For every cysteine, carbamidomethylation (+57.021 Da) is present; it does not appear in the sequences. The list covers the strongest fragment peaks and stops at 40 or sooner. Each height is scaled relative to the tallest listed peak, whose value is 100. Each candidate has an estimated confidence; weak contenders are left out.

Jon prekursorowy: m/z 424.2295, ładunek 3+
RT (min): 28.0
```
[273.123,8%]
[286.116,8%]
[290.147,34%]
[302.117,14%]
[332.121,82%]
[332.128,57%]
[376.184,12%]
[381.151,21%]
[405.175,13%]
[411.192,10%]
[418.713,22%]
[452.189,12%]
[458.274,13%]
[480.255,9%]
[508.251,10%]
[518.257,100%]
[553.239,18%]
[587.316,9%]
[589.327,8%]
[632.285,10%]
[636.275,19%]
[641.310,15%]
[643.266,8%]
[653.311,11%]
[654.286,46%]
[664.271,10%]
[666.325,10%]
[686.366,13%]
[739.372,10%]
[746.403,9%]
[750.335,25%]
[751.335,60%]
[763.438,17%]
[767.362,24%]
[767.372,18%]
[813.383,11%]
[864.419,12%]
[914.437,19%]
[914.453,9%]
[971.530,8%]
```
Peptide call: PTTAHQDIFIK (very high)
Modified residues: none
Molecular formula: C58H91N15O17
Precursor mass error: -4.0 ppm
Cleavages seen: 5 of 10
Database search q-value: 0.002
Measured neutral mass: 1269.667 Da
Residues the ladder does not order: A4-H5, Q6-D7, F9-K11
Marked peaks:
```
[273.123,8%] = none
[286.116,8%] = none
[290.147,34%] = none
[302.117,14%] = none
[332.121,82%] = none
[332.128,57%] = none
[376.184,12%] = none
[381.151,21%] = none
[405.175,13%] = none
[411.192,10%] = none
[418.713,22%] = none
[452.189,12%] = none
[458.274,13%] = none
[480.255,9%] = a5
[508.251,10%] = b5
[518.257,100%] = none
[553.239,18%] = none
[587.316,9%] = y10²⁺
[589.327,8%] = none
[632.285,10%] = none
[636.275,19%] = none
[641.310,15%] = none
[643.266,8%] = none
[653.311,11%] = none
[654.286,46%] = none
[664.271,10%] = none
[666.325,10%] = none
[686.366,13%] = none
[739.372,10%] = none
[746.403,9%] = y6-NH3
[750.335,25%] = none
[751.335,60%] = b7
[763.438,17%] = y6
[767.362,24%] = none
[767.372,18%] = none
[813.383,11%] = none
[864.419,12%] = b8
[914.437,19%] = none
[914.453,9%] = none
[971.530,8%] = y8
```

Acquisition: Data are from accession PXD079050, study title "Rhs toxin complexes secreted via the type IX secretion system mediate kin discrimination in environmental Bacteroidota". Organism: Chryseobacterium nematophagum. Experimental condition: material: culture supernatant (secreted proteins); genotype: wild type; time: overnight culture; extract: TCA precipitation. The proteins underwent trypsin digestion. Recorded on timsTOF HT.